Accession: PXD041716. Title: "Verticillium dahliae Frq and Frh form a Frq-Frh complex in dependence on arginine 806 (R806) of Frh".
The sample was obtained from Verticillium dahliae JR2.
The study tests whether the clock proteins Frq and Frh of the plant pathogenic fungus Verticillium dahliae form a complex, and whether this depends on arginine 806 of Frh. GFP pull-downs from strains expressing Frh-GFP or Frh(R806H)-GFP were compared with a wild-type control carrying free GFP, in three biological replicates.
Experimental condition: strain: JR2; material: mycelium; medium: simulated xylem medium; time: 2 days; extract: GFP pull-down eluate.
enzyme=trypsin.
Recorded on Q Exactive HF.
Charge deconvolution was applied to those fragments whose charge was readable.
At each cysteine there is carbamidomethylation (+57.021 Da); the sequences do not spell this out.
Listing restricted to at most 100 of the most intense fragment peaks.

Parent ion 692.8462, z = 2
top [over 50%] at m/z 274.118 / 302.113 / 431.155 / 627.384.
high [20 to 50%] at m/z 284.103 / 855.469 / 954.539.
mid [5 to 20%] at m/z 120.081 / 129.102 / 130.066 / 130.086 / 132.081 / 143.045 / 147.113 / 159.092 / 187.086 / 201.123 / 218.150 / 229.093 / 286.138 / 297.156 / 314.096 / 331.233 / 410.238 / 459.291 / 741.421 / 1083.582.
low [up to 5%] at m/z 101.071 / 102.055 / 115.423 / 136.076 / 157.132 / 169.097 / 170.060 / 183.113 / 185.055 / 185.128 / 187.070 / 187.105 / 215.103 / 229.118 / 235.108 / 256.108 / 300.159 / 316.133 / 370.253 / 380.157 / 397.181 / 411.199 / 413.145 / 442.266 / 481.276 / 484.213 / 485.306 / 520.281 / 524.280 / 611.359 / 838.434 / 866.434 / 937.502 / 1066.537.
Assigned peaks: Q immonium at 101.071; E immonium at 102.055; y1-H2O at 129.102; y1-NH3 at 130.086; y1 at 147.113; internal-LA-CO at 157.132; W immonium at 159.092; internal-PA at 169.097; internal-LA at 185.128; y2-NH3 at 201.123; y2 at 218.150; internal-NN at 229.093; internal-EV at 229.118; a2 at 274.118; b2-H2O at 284.103; internal-PAQ at 297.156; b2 at 302.113; y3 at 331.233; internal-NNPA at 397.181; internal-PAQL at 410.238; internal-NPAQ at 411.199; b3-H2O at 413.145; b3 at 431.155; y4-NH3 at 442.266; y4 at 459.291; internal-PAQLA at 481.276; y6 at 627.384; y7 at 741.421; y8-NH3 at 838.434; y8 at 855.469; y9-NH3 at 937.502; y9 at 954.539; y10-NH3 at 1066.537; y10 at 1083.582
Peptide: DWEVNNPAQLAK [99%]
Mods: none
Monoisotopic mass: 1383.6783 Da
Precursor mass error: -0.3 ppm
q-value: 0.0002
From protein: Catalase-peroxidase (katG, A0A2J8CR15)
Protein's organism: Verticillium dahliae
Neutral mass: 1383.678 Da